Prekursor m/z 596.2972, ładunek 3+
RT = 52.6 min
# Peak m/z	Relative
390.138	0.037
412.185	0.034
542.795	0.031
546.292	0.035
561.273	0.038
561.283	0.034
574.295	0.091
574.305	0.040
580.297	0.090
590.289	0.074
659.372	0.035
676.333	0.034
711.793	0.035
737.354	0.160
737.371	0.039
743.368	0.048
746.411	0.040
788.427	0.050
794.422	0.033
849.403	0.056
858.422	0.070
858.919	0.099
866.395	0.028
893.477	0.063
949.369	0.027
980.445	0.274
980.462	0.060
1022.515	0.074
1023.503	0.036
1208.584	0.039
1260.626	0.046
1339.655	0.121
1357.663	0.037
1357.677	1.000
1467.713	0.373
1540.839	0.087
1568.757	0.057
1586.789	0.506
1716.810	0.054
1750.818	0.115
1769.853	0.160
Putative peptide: AETQPTHEFSLDNGLK 99%
Modified residues: none
Monoisotopic mass: 1785.8533 Da
Precursor mass error: +9.2 ppm
Intensity explained: 65%
Observed mass: 1785.870 Da
Peptide ends: one end was not made by the enzyme
Residues whose order the peaks leave open: D12-K16
Peak identities:
b4-H2O: 412.185
y5: 546.292
y10^2: 580.297
p-H2O^3: 590.289
y6: 659.372
y13^2: 743.368
y7: 746.411
y15-H2O^2: 849.403
y15^2: 858.422
y15^2 13C: 858.919
y8: 893.477
y9: 1022.515
y11: 1260.626
y12-H2O: 1339.655
y12: 1357.677
y13-H2O: 1467.713
y14-H2O: 1568.757
y14: 1586.789

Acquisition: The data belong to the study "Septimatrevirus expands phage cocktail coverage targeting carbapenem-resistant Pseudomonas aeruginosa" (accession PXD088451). The peptides result from digestion with trypsin. Spectrometer: timsTOF HT.